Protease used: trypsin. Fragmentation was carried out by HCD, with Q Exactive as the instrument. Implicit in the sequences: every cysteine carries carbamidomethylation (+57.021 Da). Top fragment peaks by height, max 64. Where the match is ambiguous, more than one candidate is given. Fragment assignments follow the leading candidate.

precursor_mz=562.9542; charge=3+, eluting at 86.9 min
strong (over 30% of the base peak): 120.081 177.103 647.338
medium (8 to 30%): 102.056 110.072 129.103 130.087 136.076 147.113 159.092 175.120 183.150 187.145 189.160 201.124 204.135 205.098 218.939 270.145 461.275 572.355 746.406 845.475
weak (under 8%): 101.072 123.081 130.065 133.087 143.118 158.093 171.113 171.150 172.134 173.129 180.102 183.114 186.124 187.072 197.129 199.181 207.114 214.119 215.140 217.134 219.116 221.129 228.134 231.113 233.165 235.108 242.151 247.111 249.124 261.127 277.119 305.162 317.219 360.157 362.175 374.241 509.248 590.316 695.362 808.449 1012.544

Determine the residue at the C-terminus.
It is lysine (K).

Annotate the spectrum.
102.06 -> Imm-E | 120.08 -> Imm-F | 129.10 -> y1-H2O | 130.09 -> y1-NH3 | 143.12 -> internal GL-CO | 147.11 -> y1 | 171.11 -> internal GL | 177.10 -> a2 | 186.12 -> y2-H2O | 187.07 -> internal GE | 187.15 -> internal TL-CO | 197.13 -> internal TL-H2O | 204.14 -> y2 | 205.10 -> b2 | 215.14 -> internal TL | 219.12 -> internal M[+15.9949]V-CO | 221.13 -> internal FT-CO | 228.13 -> internal GLG | 231.11 -> internal FT-H2O | 247.11 -> internal M[+15.9949]V | 249.12 -> internal FT | 261.13 -> internal LM[+15.9949] | 277.12 -> internal FE | 317.22 -> y3 | 362.18 -> internal TLM[+15.9949] | 374.24 -> y4 | 461.28 -> y5 | 509.25 -> internal FTLM[+15.9949] | 590.32 -> y6 | 647.34 -> y7 | 746.41 -> y8 | 845.48 -> y9

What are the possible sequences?
* GFEFTLM[+15.9949]VVGESGLGK	99%

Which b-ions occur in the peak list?
b2.

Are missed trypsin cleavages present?
The peptide contains none.